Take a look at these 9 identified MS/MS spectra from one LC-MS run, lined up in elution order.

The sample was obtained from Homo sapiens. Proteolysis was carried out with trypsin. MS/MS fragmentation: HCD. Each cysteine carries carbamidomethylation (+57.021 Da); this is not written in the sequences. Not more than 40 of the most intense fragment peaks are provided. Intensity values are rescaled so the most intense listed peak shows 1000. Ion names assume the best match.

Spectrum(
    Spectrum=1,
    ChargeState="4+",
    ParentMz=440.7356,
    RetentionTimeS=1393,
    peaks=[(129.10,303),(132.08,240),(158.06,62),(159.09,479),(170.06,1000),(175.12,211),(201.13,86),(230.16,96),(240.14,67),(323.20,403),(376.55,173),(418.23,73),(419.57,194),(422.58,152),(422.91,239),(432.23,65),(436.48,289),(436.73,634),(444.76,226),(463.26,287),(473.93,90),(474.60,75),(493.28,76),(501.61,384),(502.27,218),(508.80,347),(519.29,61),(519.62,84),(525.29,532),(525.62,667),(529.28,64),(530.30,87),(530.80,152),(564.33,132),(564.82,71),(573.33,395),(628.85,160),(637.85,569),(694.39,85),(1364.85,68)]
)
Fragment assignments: 175.12 y1 +R, 230.16 y3^2+ +RK, 323.20 y5^2+ +AD, 444.76 y7^2+ +KD, 508.80 y8^2+ +K, 573.33 y9^2+ +E, 637.85 y10^2+ +E, 694.39 y11^2+ +L, 463.26 y11^3+, 501.61 y12^3+ +D, 525.29 y13^3+ +A, 564.33 y9-H2O^2+, 628.85 y10-H2O^2+, 436.48 p-NH3^4+, 159.09 W immonium, 525.62 y13^3+ M+1
Top candidate: WADLEEKKDADRKR
Estimated confidence: confident, 99%
Chemical formula: C75H122N24O25
Calculated monoisotopic mass: 1758.9013 Da
Intensity explained: 55%

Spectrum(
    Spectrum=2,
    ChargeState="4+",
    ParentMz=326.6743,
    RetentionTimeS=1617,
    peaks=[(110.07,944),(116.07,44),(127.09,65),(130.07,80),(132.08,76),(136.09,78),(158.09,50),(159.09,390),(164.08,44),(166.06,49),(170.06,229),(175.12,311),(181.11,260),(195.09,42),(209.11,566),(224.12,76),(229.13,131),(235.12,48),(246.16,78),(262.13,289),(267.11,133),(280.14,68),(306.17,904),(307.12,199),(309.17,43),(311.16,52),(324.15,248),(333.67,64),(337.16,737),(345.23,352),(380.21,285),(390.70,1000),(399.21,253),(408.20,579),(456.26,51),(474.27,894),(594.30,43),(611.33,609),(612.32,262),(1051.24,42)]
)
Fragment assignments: 175.12 y1 +R, 246.16 y2 +A, 345.23 y3 +V, 474.27 y4 +E, 611.33 y5 +H, 306.17 y5^2+, 399.21 y6^2+ +W, 209.11 b2 +HA, 280.14 b3 +A, 337.16 b4 +G, 408.20 b5 +A, 158.09 y1-NH3, 229.13 y2-NH3, 456.26 y4-H2O, 594.30 y5-NH3, 390.70 y6-NH3^2+, 262.13 b3-H2O, 181.11 a2, 309.17 a4, 380.21 a5, 267.11 int. HE, 324.15 int. WH, 110.07 H immonium, 159.09 W immonium
Top candidate: HAAGAVWHEVAR
Estimated confidence: confident, 99%
Chemical formula: C58H86N20O15
Calculated monoisotopic mass: 1302.6582 Da
Intensity explained: 86%

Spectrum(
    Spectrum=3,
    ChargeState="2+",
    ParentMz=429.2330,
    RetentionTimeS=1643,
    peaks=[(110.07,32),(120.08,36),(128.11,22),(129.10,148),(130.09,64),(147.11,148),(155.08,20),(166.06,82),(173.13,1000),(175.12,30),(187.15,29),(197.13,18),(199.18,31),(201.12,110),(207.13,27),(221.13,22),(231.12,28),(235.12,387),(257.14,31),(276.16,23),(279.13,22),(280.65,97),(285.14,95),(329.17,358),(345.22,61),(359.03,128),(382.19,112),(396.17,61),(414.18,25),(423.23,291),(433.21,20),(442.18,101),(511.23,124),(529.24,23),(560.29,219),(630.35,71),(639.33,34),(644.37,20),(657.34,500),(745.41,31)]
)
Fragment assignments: 147.11 y1 +K, 276.16 y2 +E, 423.23 y3 +F, 560.29 y4 +H, 280.65 y4^2+, 657.34 y5 +P, 329.17 y5^2+, 201.12 b2 +SL, 129.10 y1-H2O, 130.09 y1-NH3, 639.33 y5-H2O, 173.13 a2, 207.13 int. PH-CO, 235.12 int. PH, 257.14 int. HF-CO, 285.14 int. HF, 382.19 int. PHF, 396.17 int. HFE-H2O, 414.18 int. HFE, 511.23 int. PHFE, 110.07 H immonium, 120.08 F immonium
Top candidate: SLPHFEK
Estimated confidence: confident, 99%
Chemical formula: C40H60N10O11
Calculated monoisotopic mass: 856.4443 Da
Intensity explained: 84%

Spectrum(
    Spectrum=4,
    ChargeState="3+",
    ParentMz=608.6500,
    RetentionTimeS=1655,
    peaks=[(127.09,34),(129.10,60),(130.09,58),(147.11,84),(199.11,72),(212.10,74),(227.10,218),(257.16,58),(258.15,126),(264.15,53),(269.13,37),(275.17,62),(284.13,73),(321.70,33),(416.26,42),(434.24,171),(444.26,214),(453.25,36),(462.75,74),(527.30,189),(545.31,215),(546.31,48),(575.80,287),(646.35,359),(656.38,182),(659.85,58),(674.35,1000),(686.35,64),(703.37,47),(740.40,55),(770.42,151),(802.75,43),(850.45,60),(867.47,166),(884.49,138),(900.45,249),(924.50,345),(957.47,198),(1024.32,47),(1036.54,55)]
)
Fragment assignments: 147.11 y1 +K, 275.17 y2 +Q, 656.38 y6, 770.42 y7 +N, 867.47 y8 +P, 434.24 y8^2+, 924.50 y9 +G, 462.75 y9^2+, 575.80 y11^2+ +PE, 444.26 b4, 545.31 b5 +T, 674.35 b6 +E, 900.45 b8 +PE, 957.47 b9 +G, 129.10 y1-H2O, 130.09 y1-NH3, 257.16 y2-H2O, 258.15 y2-NH3, 850.45 y8-NH3, 527.30 b5-H2O, 264.15 b5-H2O^2+, 416.26 a4, 646.35 a6, 199.11 int. EP-CO, 212.10 int. PN, 227.10 int. EP, 269.13 int. GPN, 284.13 int. PEG, 453.25 int. PNIQ
Top candidate: RSSITEPEGPNGPNIQK
Estimated confidence: confident, 99%
Chemical formula: C76H126N24O28
Calculated monoisotopic mass: 1822.9173 Da
Intensity explained: 89%

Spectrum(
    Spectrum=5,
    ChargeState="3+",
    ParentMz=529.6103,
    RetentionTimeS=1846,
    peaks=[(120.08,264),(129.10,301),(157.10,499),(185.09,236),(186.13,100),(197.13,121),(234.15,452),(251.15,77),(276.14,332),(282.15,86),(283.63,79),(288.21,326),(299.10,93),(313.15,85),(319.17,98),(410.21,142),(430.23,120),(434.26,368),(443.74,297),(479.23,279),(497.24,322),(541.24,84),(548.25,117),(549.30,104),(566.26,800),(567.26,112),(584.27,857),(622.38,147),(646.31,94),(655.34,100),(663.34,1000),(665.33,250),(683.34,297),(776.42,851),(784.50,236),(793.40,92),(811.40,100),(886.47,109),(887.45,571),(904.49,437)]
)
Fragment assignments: 234.15 y2 +SK, 434.26 y4 +SL, 549.30 y5 +D, 663.34 y6 +N, 776.42 y7 +L, 904.49 y8 +Q, 185.09 b2 +SP, 282.15 b3 +P, 497.24 b5 +SQ, 584.27 b6 +S, 683.34 b7 +V, 811.40 b8 +Q, 129.10 y1-H2O, 646.31 y6-NH3, 886.47 y8-H2O, 887.45 y8-NH3, 443.74 y8-H2O^2+, 479.23 b5-H2O, 566.26 b6-H2O, 665.33 b7-H2O, 793.40 b8-H2O, 157.10 a2, 655.34 a7, 313.15 int. PSQ, 410.21 int. PPSQ
Top candidate: SPPSQSVQLNDSLSK
Estimated confidence: confident, 98%
Chemical formula: C66H111N19O26
Calculated monoisotopic mass: 1585.7948 Da
Intensity explained: 79%

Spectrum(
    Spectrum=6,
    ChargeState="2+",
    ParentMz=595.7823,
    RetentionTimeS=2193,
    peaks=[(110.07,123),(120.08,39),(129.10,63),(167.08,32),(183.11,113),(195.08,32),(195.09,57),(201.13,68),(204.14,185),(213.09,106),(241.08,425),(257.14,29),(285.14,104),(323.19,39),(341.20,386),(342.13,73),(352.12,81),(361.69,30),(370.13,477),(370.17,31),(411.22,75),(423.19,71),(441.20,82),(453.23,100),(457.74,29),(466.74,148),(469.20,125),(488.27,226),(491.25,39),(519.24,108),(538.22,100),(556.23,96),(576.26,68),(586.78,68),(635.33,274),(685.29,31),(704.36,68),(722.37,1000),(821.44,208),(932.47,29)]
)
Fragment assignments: 204.14 y2 +GK, 341.20 y3 +H, 488.27 y4 +F, 635.33 y5 +F, 722.37 y6 +S, 361.69 y6^2+, 821.44 y7 +V, 411.22 y7^2+, 241.08 b2 +[Gln->pyro-Glu]-QE, 370.13 b3 +E, 469.20 b4 +V, 556.23 b5 +S, 129.10 y1-H2O, 323.19 y3-H2O, 704.36 y6-H2O, 932.47 y8-H2O, 466.74 y8-H2O^2+, 352.12 b3-H2O, 538.22 b5-H2O, 685.29 b6-H2O, 213.09 a2, 342.13 a3, 441.20 a4, 586.78 p-H2O^2+, 257.14 int. FH-CO, 285.14 int. FH, 519.24 int. SFFH, 110.07 H immonium, 120.08 F immonium
Top candidate: [Gln->pyro-Glu]-QEEVSFFHGK
Estimated confidence: confident, 99%
Chemical formula: C55H75N13O17
Calculated monoisotopic mass: 1189.5404 Da
Intensity explained: 88%

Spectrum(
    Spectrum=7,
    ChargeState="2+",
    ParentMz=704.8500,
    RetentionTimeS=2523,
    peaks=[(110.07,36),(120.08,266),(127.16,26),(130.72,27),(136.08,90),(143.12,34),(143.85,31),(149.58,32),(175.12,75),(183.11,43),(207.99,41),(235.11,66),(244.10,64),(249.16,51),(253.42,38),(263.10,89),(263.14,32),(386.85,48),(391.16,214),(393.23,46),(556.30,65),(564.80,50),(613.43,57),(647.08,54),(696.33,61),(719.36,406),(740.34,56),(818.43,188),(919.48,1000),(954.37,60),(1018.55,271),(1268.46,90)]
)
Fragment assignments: 175.12 y1 +R, 393.23 y3 +FA, 556.30 y4 +Y, 719.36 y5 +Y, 818.43 y6 +V, 919.48 y7 +T, 1018.55 y8 +V, 263.10 b2 +FD, 391.16 b3 +Q, 564.80 y9-H2O^2+, 235.11 a2, 244.10 int. DQ, 120.08 F immonium, 136.08 Y immonium
Top candidate: FDQVTVYYFAR
Estimated confidence: probable, 90%
Chemical formula: C68H93N15O18
Calculated monoisotopic mass: 1407.6823 Da
Intensity explained: 78%

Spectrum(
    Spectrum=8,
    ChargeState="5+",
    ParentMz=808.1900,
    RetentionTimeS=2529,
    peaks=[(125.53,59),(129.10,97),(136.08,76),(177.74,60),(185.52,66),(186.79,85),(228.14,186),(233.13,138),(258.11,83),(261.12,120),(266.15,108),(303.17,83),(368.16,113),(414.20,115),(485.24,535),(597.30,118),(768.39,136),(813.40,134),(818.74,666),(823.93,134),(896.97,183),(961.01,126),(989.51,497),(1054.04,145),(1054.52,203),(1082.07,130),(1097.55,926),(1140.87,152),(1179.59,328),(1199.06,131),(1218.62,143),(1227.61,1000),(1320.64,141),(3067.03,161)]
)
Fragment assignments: 896.97 y15^2+, 961.01 y16^2+ +Q, 989.51 y17^2+ +G, 1054.04 y18^2+ +E, 1097.55 y19^2+ +S, 1227.61 y21^2+ +PY, 818.74 y21^3+, 1320.64 y23^2+ +AN[Deamidated], 414.20 b4, 485.24 b5 +A, 768.39 b8 +PVS, 129.10 y1-H2O, 228.14 int. VQ, 136.08 Y immonium
Top candidate: ADVQAPVSPSETSQAN[Deamidated]PYSEGQFLDEHHSVNFHLGLK
Estimated confidence: probable, 85%
Other candidates: other - unlikely, 15%
Chemical formula: C177H262N48O61
Calculated monoisotopic mass: 4035.8875 Da
Intensity explained: 65%

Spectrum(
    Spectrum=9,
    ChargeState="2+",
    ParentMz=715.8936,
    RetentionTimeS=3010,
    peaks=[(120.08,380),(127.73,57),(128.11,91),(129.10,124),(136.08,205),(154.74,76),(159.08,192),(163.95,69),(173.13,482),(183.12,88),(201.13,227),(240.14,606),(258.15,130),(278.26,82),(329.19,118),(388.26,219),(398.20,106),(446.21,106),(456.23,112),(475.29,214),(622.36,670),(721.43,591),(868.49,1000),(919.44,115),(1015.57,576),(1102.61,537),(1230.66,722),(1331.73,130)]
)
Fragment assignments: 388.26 y4, 475.29 y5 +S, 622.36 y6 +F, 721.43 y7 +V, 868.49 y8 +F, 1015.57 y9 +F, 1102.61 y10 +S, 1230.66 y12 +GA, 201.13 b2 +VT, 258.15 b3 +G, 329.19 b4 +A, 129.10 y1-H2O, 183.12 b2-H2O, 240.14 b3-H2O, 398.20 b5-H2O, 173.13 a2, 159.08 int. TG, 120.08 F immonium
Top candidate: VTGASFFVFSGALK
Estimated confidence: confident, 99%
Chemical formula: C69H103N15O18
Calculated monoisotopic mass: 1429.7606 Da
Intensity explained: 87%